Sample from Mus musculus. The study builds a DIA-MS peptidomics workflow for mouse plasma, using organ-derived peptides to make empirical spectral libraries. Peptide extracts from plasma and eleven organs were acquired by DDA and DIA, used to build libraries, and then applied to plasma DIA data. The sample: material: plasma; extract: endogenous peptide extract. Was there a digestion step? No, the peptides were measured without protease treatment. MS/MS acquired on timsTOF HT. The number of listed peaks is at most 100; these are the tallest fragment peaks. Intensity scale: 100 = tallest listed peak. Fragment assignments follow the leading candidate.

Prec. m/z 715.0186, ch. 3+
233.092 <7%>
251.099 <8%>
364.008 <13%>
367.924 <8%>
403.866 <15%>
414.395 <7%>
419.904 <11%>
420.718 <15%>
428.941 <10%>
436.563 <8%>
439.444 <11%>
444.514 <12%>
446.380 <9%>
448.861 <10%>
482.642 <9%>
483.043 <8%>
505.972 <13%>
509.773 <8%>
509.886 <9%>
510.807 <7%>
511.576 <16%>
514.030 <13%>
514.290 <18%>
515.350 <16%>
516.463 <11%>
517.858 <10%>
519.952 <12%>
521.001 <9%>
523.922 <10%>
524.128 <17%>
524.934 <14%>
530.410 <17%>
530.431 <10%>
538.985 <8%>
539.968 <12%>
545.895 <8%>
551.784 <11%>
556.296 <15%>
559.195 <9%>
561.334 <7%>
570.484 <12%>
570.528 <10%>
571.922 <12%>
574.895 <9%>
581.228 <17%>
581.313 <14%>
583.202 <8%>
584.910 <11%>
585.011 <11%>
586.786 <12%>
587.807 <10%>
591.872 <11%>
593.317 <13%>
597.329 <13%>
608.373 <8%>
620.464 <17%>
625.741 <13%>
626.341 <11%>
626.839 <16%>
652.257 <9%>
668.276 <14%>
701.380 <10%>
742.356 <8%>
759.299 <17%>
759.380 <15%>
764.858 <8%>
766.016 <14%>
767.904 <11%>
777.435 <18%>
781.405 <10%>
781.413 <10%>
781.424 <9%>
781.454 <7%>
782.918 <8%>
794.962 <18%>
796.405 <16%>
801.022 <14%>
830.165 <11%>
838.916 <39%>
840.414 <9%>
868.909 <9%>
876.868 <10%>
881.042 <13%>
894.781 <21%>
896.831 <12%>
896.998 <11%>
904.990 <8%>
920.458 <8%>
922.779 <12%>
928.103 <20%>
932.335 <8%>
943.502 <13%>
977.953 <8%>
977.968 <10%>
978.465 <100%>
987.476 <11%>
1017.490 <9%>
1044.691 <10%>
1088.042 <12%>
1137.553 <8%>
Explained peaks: 626.341 b12^2+, 781.405 b14^2+ +FY, 838.916 b15^2+ +D, 920.458 b16^2+ +Y, 977.968 b17^2+ +D, 626.839 b12^2+ iso1
Top hit: NINGKKAEGIPEFYDYDVA
Assignment confidence: strong
Other possibilities: nothing close
Modified residues: none
Formula: C97H143N23O32
Calculated monoisotopic mass: 2142.0269 Da
Share of listed intensity explained: 8%
Precursor neutral mass: 2142.034 Da
Order taken from the database: N1-E12, F13-Y14, V18-A19